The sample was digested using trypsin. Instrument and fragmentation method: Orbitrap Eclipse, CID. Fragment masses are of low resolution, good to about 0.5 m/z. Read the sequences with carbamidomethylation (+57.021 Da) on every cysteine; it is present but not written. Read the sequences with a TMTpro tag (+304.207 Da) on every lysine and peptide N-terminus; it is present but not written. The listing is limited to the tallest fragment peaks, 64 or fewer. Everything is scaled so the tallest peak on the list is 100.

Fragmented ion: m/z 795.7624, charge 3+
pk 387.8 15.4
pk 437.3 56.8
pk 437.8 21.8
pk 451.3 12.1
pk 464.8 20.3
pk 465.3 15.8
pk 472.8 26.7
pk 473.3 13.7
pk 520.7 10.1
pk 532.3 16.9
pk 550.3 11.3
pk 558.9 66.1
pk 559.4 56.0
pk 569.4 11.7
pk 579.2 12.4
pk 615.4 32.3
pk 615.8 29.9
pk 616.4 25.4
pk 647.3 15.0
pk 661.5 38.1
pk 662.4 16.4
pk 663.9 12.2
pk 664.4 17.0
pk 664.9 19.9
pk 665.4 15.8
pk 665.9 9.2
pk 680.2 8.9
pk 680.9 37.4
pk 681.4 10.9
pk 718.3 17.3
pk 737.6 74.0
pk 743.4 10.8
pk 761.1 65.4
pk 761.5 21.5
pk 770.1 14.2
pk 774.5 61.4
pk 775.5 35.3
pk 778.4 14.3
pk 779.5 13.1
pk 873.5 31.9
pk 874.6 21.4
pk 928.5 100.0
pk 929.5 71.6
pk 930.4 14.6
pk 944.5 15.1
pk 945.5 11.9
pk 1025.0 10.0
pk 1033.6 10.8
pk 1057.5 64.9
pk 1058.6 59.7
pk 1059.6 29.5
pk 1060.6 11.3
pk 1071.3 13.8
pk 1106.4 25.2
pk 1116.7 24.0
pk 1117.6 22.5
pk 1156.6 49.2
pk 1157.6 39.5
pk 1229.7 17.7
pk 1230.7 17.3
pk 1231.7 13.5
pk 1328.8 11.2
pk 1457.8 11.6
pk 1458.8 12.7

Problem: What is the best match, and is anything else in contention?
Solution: ALDGLVADGLVEPLADGHYR
Confidence: confident

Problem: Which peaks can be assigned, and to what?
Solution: y8++ (464.8); y4 (532.3); b9++ (558.9); b10++ (615.4); y5 (647.3); b4 (661.5); b4 13C (662.4); y12++ (663.9); b11++ (664.9); y6 (718.3); b5 (774.5); b5 13C (775.5); b13++ (778.4); b6 (873.5); b6 13C (874.6); y8 (928.5); y8 13C (929.5); b7 (944.5); y9 (1057.5); b19++ (1106.4); b9 (1116.7); y10 (1156.6); y10 13C (1157.6); b10 (1229.7); b10 13C (1230.7); b11 (1328.8); b12 (1457.8); b12 13C (1458.8)

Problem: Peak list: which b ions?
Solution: b4, b5, b6, b7, b9, b10, b11, b12, b13 and b19.

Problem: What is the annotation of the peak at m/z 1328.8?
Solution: It is b11 at m/z 1328.8: the first 11 residues (ALDGLVADGLV), charge 1+.